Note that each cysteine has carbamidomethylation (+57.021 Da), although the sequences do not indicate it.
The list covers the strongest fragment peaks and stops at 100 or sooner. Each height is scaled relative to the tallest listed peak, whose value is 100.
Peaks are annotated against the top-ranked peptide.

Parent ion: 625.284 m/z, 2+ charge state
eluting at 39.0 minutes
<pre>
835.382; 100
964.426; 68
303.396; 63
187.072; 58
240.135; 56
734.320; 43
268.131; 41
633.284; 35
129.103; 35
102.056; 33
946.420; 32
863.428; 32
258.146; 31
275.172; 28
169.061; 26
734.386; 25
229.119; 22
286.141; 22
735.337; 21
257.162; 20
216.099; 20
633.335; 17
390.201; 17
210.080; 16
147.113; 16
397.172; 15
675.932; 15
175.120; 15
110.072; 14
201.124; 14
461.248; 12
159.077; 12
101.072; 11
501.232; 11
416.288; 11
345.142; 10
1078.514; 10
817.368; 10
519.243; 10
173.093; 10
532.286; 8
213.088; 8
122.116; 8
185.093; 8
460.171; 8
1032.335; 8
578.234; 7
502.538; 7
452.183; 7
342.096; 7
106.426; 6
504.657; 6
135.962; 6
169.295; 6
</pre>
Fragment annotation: y1 147.11, y2 275.17, y3 390.20, y4 519.24, y5 633.28, y7 835.38, y8 964.43, b2 187.07, b3 286.14, y1-H2O 129.10, y2-H2O 257.16, y4-H2O 501.23, y7-H2O 817.37, y8-H2O 946.42, b2-H2O 169.06, b3-H2O 268.13, b4-H2O 397.17, a1 102.06, a2 159.08, a3 258.15, internal VE-CO 201.12, internal TN 216.10, internal VE 229.12, internal TNE 345.14, internal TNED 460.17, imm Q 101.07
Match: EGVETTNEDQK 99%
PTMs: none
Share of listed intensity explained: 61%
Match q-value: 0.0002
Protein: Heat shock protein 60A (Hsp60A, O02649)
Species: Drosophila melanogaster
Measured neutral mass: 1248.553 Da
Peptide ends: one end was not made by the enzyme
Order not fixed by the main ion series: E1-G2

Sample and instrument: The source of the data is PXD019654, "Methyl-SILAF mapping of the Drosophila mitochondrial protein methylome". The biological source of the sample is Drosophila melanogaster. Digestion was done with trypsin. Ions fragmented via HCD.